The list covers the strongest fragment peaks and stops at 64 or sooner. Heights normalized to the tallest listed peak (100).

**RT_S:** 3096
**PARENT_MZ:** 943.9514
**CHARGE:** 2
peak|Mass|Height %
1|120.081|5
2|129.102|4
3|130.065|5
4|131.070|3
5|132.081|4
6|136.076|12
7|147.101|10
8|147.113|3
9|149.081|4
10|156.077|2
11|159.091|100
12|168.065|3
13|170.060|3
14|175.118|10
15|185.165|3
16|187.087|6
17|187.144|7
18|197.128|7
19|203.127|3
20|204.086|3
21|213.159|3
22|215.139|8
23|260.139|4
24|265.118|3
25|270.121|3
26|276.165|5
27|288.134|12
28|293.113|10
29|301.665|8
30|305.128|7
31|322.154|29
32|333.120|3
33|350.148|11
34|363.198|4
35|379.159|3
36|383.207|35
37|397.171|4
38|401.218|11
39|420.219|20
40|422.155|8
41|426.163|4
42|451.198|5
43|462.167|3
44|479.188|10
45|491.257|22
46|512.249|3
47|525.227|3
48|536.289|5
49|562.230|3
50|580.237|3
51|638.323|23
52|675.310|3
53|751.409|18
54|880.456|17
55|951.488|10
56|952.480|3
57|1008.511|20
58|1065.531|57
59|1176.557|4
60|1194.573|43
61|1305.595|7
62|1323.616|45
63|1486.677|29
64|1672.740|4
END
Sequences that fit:
#1 LTWYEEGGAELFAGSTR | 99%
PTMs: none
Formula: C85H123N21O28
Calculated mass: 1885.8846 Da
Bonds covered: 15 of 16
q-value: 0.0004
Neutral mass: 1885.888 Da
Peak identities: 120.081 [imm F]; 136.076 [imm Y]; 159.091 [imm W]; 175.118 [y1]; 187.144 [a2]; 197.128 [b2-H2O]; 215.139 [b2]; 260.139 [internal TW-CO]; 265.118 [internal YE-CO]; 270.121 [internal TW-H2O]; 276.165 [y2]; 288.134 [internal TW]; 293.113 [internal YE]; 322.154 [internal WY-CO]; 350.148 [internal WY]; 363.198 [y3]; 383.207 [b3-H2O]; 401.218 [b3]; 420.219 [y4]; 422.155 [internal YEE]; 451.198 [internal TWY]; 479.188 [internal WYE]; 491.257 [y5]; 580.237 [internal TWYE]; 638.323 [y6]; 675.310 [b5-H2O]; 751.409 [y7]; 880.456 [y8]; 951.488 [y9]; 1008.511 [y10]; 1065.531 [y11]; 1176.557 [y12-H2O]; 1194.573 [y12]; 1305.595 [y13-H2O]; 1323.616 [y13]; 1486.677 [y14]

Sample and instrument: Proteins were cut into peptides with trypsin. Acquisition details: instrument Q Exactive HF, fragmentation HCD.